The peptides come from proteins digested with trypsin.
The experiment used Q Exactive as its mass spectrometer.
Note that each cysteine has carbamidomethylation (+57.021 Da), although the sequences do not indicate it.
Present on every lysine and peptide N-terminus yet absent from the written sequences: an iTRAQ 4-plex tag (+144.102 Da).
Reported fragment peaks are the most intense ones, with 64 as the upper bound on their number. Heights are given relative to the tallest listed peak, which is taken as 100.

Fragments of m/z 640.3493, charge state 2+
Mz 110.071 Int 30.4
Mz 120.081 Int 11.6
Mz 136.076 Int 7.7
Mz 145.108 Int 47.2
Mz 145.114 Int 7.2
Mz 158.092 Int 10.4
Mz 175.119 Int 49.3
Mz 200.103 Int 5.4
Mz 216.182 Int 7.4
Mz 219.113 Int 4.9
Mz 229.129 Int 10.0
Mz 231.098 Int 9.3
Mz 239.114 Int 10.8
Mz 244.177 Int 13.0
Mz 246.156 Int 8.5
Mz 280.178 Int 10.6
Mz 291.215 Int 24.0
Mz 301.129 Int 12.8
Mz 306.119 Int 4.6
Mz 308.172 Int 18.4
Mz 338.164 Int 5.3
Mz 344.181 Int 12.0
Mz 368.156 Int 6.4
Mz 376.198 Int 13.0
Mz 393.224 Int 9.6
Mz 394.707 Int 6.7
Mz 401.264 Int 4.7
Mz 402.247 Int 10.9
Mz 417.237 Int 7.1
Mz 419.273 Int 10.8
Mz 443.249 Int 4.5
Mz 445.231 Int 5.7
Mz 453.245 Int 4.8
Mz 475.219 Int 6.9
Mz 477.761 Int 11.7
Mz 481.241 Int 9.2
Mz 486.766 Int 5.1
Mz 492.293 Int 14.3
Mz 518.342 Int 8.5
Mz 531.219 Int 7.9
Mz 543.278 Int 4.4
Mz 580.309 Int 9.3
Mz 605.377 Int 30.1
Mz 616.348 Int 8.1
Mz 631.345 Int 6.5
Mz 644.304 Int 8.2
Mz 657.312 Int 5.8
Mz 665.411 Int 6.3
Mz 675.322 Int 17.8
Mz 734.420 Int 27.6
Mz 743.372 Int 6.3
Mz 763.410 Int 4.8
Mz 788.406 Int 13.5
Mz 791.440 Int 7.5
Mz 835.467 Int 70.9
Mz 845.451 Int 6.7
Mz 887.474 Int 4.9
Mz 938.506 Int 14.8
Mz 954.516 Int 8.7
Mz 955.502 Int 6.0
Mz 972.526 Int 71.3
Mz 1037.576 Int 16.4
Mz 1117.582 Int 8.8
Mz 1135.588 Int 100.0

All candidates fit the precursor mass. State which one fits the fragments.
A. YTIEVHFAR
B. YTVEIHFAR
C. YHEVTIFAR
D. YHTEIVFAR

The answer is D.

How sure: 99%
Matched peaks: 110.071 (H immonium), 120.081 (F immonium), 136.076 (Y immonium), 145.108 (whole tag), 158.092 (y1-17), 175.119 (y1), 219.113 (int FA), 229.129 (y2-17), 231.098 (int TE), 239.114 (int HT), 246.156 (y2), 280.178 (a1), 308.172 (b1), 338.164 (b4(2+)), 344.181 (int TEI), 368.156 (int HTE), 376.198 (y3-17), 393.224 (y3), 394.707 (b5(2+)), 417.237 (a2), 443.249 (int TEIV), 445.231 (b2), 477.761 (y8-18(2+)), 481.241 (int HTEI), 486.766 (y8(2+)), 492.293 (y4), 605.377 (y5), 631.345 (prec-18(2+)), 657.312 (b4-18), 675.322 (b4), 734.420 (y6), 788.406 (b5), 835.467 (y7), 887.474 (b6), 954.516 (y8-18), 955.502 (y8-17), 972.526 (y8)